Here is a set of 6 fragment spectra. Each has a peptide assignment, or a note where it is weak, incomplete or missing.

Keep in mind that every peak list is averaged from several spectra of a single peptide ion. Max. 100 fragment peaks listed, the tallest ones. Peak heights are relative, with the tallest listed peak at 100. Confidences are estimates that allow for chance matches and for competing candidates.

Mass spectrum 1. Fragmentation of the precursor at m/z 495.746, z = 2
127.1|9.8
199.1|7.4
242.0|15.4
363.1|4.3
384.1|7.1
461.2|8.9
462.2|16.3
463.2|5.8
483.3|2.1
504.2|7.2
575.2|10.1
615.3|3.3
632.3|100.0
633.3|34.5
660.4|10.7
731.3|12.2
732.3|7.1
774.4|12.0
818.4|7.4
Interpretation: GDSVGDTLAR - 0.90
Modifications: none
Monoisotopic mass: 989.4778 Da
Explained peaks:
242.0  b3-H2O
575.2  y5
615.3  y6-NH3
632.3  y6
633.3  y6 iso1
731.3  y7
732.3  y7 iso1
818.4  y8

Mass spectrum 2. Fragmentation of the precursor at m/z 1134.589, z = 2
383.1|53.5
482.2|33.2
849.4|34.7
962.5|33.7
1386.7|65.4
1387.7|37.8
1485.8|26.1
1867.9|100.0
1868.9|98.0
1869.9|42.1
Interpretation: FPGVPGDLVNYFLFVAEEVR - 0.90
Modifications: none
Monoisotopic mass: 2267.1627 Da
Explained peaks:
383.1  b4-H2O
849.4  y7
962.5  y8
1386.7  y11
1387.7  y11 iso1
1485.8  y12
1867.9  y16
1868.9  y16 iso1

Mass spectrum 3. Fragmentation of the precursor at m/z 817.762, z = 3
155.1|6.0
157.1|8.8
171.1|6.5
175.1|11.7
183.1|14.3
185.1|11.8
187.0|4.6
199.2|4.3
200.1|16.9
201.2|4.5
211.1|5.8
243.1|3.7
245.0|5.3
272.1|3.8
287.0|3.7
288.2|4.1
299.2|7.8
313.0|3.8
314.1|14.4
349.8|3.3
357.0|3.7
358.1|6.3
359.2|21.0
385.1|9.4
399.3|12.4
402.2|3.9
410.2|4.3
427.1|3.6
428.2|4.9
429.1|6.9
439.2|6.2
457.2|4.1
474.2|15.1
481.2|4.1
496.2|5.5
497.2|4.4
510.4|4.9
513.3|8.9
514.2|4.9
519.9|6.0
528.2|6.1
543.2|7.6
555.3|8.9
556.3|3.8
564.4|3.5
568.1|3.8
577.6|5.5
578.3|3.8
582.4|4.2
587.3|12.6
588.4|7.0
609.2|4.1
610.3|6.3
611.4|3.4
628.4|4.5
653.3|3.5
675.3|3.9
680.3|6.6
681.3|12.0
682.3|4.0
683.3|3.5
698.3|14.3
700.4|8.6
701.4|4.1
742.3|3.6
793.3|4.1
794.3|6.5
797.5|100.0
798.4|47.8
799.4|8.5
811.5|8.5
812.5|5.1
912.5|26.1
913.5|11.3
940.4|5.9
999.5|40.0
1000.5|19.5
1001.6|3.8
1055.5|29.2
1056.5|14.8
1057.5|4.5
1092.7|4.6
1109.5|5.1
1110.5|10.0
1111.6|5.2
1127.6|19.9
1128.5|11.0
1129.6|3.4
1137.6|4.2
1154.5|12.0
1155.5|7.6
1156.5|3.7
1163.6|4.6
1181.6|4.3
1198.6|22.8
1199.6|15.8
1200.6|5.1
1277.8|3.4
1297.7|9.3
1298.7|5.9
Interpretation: LAEAQNALEN(+0.98)VVAQSDPLLDALR - 0.98
Modifications: deamidation on N10
Monoisotopic mass: 2450.2653 Da
Explained peaks:
157.1  a2 or y1-H2O
175.1  y1
185.1  b2
288.2  y2
314.1  b3
359.2  y3
385.1  b4
399.3  y7 2+
474.2  y4
496.2  b5-NH3
513.3  b5
587.3  y5
610.3  b6-NH3
680.3  b7-H2O
681.3  b7-NH3
682.3  b7-NH3 iso1
698.3  b7
700.4  y6
701.4  y6 iso1
794.3  b8-NH3
797.5  y7
798.4  y7 iso1
811.5  b8
812.5  b8 iso1
912.5  y8
913.5  y8 iso1
940.4  b9
999.5  y9
1000.5  y9 iso1
1055.5  b10
1056.5  b10 iso1
1109.5  y10-H2O
1110.5  y10-NH3
1111.6  y10-NH3 iso1
1127.6  y10
1128.5  y10 iso1
1154.5  b11
1155.5  b11 iso1
1198.6  y11
1199.6  y11 iso1
1297.7  y12
1298.7  y12 iso1

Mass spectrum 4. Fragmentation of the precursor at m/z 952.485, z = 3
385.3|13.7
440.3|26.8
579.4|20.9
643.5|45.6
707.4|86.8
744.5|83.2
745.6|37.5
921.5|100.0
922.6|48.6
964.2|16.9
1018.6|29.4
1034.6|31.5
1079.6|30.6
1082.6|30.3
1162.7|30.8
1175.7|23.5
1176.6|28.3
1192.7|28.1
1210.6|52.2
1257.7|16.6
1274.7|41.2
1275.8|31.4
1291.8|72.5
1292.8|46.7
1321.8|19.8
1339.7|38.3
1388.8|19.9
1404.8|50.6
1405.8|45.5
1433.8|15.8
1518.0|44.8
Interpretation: IVGTLGPNSHSVEIIQEC(+57.02)LTAGM(+15.99)SVAR - 0.90
Modifications: carbamidomethylation on C18 and oxidation on M23
Monoisotopic mass: 2854.4317 Da
Explained peaks:
579.4  y5
707.4  y7
921.5  y9
922.6  y9 iso1
1162.7  b12
1192.7  y11-H2O
1210.6  y11
1291.8  b13
1292.8  b13 iso1
1404.8  b14
1405.8  b14 iso1
1433.8  y13-H2O
1518.0  b15

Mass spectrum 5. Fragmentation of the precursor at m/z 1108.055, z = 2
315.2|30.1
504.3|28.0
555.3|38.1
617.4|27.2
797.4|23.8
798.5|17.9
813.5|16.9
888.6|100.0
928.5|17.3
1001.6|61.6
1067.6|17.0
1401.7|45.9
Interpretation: GGPVNM(+15.99)NQISSLLGQQELEGK - 0.60; or anything else - 0.40
Explained peaks:
315.2  y3-H2O
555.3  b6-NH3
797.4  b8-NH3
813.5  y7-H2O or y15-H2O 2+
888.6  y8
1001.6  y9
1401.7  y13

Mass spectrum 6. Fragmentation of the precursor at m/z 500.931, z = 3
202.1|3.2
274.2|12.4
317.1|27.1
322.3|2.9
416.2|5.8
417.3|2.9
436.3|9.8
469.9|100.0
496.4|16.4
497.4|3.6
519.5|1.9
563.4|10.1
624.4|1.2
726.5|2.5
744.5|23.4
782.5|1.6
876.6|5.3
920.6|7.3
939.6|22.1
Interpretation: FC(+57.02)GVVPPTFAHLR - 0.90
Modifications: carbamidomethylation on C2
Monoisotopic mass: 1499.7707 Da
Explained peaks:
436.3  a4
469.9  y8 2+
496.4  y4
497.4  y4 iso1
563.4  b5
726.5  y6-H2O
744.5  y6
920.6  y8-H2O

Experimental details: Taxonomy: Zea mays. These are HCD spectra. Expect fragment mass errors of up to 0.5 m/z.